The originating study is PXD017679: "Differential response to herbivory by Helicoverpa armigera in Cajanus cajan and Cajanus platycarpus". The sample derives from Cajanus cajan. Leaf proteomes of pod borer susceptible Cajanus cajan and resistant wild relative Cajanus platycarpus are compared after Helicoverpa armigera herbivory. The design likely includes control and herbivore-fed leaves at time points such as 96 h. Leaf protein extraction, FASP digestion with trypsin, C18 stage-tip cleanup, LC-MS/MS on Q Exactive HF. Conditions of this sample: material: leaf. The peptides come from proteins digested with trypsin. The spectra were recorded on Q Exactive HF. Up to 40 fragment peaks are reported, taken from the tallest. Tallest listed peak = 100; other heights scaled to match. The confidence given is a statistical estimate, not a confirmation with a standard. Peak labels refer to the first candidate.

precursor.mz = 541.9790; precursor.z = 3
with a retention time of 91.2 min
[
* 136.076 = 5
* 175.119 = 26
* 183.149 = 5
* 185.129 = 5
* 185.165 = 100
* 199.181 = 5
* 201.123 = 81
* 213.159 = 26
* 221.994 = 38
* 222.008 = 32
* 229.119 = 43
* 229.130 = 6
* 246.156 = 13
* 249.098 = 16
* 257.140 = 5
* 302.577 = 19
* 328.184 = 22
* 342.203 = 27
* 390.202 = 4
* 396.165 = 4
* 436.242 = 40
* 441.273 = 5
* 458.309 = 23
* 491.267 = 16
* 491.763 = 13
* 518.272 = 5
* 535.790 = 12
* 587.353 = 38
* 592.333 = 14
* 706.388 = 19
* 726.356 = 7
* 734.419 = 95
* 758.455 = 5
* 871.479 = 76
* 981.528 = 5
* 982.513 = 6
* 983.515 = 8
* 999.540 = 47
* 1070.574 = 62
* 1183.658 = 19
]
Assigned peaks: 175.119 y1 +R | 246.156 y2 +A | 458.309 y4 +IV | 587.353 y5 +E | 734.419 y6 +F | 871.479 y7 +H | 436.242 y7^2+ | 999.540 y8 +Q | 1070.574 y9 +A | 535.790 y9^2+ | 1183.658 y10 +L | 592.333 y10^2+ | 706.388 y12^2+ +DI | 213.159 b2 +LV | 328.184 b3 +D | 441.273 b4 +I | 229.130 y2-NH3 | 981.528 y8-H2O | 982.513 y8-NH3 | 491.267 y8-H2O^2+ | 491.763 y8-NH3^2+ | 185.165 a2 | 185.129 int LA | 201.123 int DI-CO | 229.119 int DI | 342.203 int DIL | 390.202 int FEI
Best match: LVDILAQHFEIVAR 99%
Elemental formula: C75H122N20O20 | Theoretical neutral mass: 1622.9144 Da | Precursor error: +0.5 ppm | Backbone bonds with an ion: 11 of 13 | Taxon: Cajanus cajan | Stretches of unproven order: L1-V2, I11-V12